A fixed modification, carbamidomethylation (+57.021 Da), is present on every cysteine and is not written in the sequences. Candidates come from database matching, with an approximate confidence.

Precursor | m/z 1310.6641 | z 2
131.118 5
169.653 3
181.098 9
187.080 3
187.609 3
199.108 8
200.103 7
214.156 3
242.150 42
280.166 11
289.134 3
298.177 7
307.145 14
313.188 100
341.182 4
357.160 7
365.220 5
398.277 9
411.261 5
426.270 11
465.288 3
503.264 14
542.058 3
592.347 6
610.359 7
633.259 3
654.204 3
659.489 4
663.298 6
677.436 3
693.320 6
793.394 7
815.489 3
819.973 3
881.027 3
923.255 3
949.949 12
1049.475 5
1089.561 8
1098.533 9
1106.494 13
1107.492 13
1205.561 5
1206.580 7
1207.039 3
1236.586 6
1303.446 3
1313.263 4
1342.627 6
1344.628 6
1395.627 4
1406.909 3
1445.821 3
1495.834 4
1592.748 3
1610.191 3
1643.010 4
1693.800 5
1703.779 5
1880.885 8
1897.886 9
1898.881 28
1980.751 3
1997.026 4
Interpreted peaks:
ion	m/z
y2	307.145
y4	503.264
y5	663.298
y9	1049.475
y10	1106.494
y11	1205.561
y12	1342.627
y17	1897.886
b2	242.150
b3	313.188
b4	426.270
y2-H2O	289.134
a2	214.156
a4	398.277
int. PT-H2O	181.098
int. PT	199.108
int. QA	200.103
int. PTV-H2O	280.166
int. PTV	298.177
int. CPV	357.160
int. LPTV	411.261
int. PVTEEH	693.320
y10 13C	1107.492
Best candidate: IQALPTVPVTEEHVGSGLECPVCK (90%)
Modified residues: only the fixed ones
Formula: C113H186N30O37S2
Explained intensity: 60%
Protein: E3 ubiquitin-protein ligase RNF126 (RNF126, Q9BV68)
Position in protein: 210-233
Protein's organism: Homo sapiens
Observed mass: 2619.314 Da

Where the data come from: This sample is of Homo sapiens origin. Experimental condition: clinical group: histologically normal; time: adult; material: CD4+ T cells; extract: basic reversed-phase peptide fractionation; method: basic reversed-phase fractionation, LTQ Orbitrap Elite; fraction: 11. Digestion of the proteins employed trypsin. Fragmentation by HCD.